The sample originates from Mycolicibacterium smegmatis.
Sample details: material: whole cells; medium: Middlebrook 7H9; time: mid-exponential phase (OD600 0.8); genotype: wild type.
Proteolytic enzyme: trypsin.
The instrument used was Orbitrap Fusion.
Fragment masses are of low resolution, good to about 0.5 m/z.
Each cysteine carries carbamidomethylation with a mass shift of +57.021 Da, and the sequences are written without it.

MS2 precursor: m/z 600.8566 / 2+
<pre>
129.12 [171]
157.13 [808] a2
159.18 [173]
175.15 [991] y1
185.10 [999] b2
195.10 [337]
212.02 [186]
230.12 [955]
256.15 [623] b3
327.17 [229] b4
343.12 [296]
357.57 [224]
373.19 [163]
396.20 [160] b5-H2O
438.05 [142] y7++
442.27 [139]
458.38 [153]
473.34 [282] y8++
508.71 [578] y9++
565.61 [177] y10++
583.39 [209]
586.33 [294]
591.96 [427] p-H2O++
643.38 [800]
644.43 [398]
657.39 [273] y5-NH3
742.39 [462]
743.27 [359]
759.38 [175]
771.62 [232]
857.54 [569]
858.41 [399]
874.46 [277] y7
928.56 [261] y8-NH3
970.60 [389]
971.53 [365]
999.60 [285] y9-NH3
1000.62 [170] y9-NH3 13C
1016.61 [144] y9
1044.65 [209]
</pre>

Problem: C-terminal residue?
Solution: Arginine [R].

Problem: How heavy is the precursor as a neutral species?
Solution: 1199.699 Da. Working: subtract the proton mass 1.00728 from the m/z, then multiply by 2.

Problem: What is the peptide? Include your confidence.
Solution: ALAASIETLRR [0.99]